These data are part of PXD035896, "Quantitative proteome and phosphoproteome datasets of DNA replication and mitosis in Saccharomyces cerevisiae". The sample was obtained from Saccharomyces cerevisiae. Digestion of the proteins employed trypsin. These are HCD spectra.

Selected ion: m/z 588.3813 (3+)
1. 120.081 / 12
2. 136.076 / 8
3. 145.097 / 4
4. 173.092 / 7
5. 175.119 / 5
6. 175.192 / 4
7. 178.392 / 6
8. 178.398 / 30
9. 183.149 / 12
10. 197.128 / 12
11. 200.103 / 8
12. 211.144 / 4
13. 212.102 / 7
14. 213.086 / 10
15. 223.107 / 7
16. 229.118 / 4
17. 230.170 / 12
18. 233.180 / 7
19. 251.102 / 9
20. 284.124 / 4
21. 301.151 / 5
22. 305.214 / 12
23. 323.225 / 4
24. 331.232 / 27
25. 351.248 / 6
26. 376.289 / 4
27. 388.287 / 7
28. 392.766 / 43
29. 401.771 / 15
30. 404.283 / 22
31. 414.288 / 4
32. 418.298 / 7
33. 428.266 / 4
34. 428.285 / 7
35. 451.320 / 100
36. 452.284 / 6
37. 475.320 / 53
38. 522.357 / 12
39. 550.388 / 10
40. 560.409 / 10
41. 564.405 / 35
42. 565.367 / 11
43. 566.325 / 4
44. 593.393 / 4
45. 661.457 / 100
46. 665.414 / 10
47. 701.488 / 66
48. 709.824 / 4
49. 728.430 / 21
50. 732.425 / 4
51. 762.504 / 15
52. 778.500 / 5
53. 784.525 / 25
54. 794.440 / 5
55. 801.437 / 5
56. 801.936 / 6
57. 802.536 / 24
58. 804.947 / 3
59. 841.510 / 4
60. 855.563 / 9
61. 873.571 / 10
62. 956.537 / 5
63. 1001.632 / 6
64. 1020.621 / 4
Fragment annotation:
451.320 y1
661.457 y3
701.488 b4
475.320 b2
564.405 y2
331.232 y3++
784.525 b5-H2O
802.536 b5
404.283 b1
762.504 y4
305.214 whole tag
183.149 PL-CO internal
873.571 b6
560.409 a3
855.563 b6-H2O
200.103 AQ internal
173.092 TA internal
1001.632 b7
301.151 TAQ internal
211.144 PL internal
145.097 TA-CO internal
376.289 a1
Interpretation: [+304.2071]-VAIITAQTPLK[+304.2071] (0.99)
Modifications: a TMTpro tag on the N-terminus and a TMTpro tag on K11
Explained intensity: 61%
Backbone bonds with an ion: 9 of 10
Protein match: General amino-acid permease GAP1 (GAP1, P19145)
Protein's organism: Saccharomyces cerevisiae
Observed mass: 1762.122 Da